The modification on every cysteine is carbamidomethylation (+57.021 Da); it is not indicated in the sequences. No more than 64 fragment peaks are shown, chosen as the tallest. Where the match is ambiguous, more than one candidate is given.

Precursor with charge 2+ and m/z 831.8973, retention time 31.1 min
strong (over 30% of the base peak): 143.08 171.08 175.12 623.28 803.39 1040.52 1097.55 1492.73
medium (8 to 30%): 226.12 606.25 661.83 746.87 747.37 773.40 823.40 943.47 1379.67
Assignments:
m/z 143.08: a2+
m/z 171.08: b2+
m/z 175.12: y1+
m/z 226.12: int PQ
m/z 606.25: b7-NH3+
m/z 623.28: b7+
m/z 661.83: y13++
m/z 746.87: y15++
m/z 747.37: y15++ M+1
m/z 773.40: y7+
m/z 803.39: y16++
m/z 823.40: parent-NH3++
m/z 943.47: y9+
m/z 1040.52: y10+
m/z 1097.55: y11+
m/z 1379.67: y14+
m/z 1492.73: y15+
Candidate: GP[Oxidation]P[Oxidation]GPQGPP[Oxidation]GPP[Oxidation]GPSFR (0.65)

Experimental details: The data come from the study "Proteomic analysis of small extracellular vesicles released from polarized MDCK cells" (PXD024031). Sample from Canis lupus familiaris. The sample: strain: MDCK; material: small extracellular vesicles (100,000 g pellet) from conditioned medium; medium: culture medium without fetal bovine serum. Protein digestion was performed with trypsin. Mass spectrometer used: Q Exactive.